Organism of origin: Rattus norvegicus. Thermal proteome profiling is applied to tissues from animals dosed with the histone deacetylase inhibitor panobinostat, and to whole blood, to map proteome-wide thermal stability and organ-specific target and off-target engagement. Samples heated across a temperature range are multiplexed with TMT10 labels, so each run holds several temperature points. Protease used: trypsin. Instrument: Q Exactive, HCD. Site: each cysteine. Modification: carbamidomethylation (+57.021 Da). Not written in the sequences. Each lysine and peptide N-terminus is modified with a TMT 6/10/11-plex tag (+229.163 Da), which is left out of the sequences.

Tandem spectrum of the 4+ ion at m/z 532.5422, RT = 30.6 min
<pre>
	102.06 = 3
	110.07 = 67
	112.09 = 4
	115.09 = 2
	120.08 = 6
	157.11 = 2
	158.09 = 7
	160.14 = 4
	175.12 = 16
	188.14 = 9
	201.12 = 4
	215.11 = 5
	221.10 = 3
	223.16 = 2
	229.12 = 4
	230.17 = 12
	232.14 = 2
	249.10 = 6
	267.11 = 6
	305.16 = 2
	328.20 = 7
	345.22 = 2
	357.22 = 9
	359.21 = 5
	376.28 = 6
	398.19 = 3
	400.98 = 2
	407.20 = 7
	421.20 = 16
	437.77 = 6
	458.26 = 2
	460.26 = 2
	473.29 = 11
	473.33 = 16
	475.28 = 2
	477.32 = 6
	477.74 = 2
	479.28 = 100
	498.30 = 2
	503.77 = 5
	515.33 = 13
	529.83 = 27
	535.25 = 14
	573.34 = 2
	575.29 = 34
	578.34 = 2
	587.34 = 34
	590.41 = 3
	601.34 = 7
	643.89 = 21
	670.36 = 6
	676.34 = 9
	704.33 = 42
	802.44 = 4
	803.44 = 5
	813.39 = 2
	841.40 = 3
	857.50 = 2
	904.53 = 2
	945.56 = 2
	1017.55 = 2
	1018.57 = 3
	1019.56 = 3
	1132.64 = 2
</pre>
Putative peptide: ETDEHLDLAGTSRPK
Match probability: 0.99
Modifications: only the fixed ones | Chemical formula: C85[13C]8H153N23[15N]2O31 | Bonds covered: 11 of 14 | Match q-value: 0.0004 | Protein: PPFIA binding protein 1 (Ppfibp1, A0A8I6ATF2) | Location: 563-577 | Species: Rattus norvegicus | Measured neutral mass: 2126.140 Da | Residues whose order the peaks leave open: G10-R13
Annotated peaks: 102.06 E immonium, 110.07 H immonium, 112.09 R-17 immonium, 201.12 internal LD-28, 229.12 internal LD, 230.17 whole tag, 249.10 internal EH-18, 267.11 internal EH, 359.21 b1, 376.28 y1, 421.20 b5^2+, 437.77 y6^2+, 460.26 b2, 473.29 y7^2+, 473.33 y2, 475.28 y11^3+, 477.74 b6^2+, 529.83 y8^2+, 535.25 b7^2+, 575.29 b3, 578.34 y9-18^2+, 587.34 y9^2+, 643.89 y10^2+, 676.34 a4, 704.33 b4, 813.39 a5, 841.40 b5, 857.50 y6-17, 945.56 y7